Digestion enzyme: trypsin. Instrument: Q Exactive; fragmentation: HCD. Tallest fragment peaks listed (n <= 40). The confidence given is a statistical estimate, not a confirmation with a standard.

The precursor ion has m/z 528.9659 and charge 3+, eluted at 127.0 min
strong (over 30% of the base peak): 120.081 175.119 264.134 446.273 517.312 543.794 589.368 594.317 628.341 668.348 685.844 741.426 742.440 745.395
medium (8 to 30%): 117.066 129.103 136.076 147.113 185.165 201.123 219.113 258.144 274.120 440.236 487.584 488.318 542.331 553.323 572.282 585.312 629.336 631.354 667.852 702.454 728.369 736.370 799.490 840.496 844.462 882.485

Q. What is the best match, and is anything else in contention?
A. SGRLDVLVNNAGITR
Certainty: high

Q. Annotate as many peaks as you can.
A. a2 (117.066), y1 (175.119), y4 (446.273), y5 (517.312), b6 (628.341), y6 (631.354), y7-17 (728.369), b7 (741.426), y7 (745.395), b8 (840.496), y8 (844.462)

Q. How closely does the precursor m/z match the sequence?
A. By calculation the m/z is 528.9654, which means an error of +1.0 ppm.

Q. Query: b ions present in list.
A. b6, b7 and b8.

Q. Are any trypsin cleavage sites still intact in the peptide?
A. The number of missed sites is 1: after R3.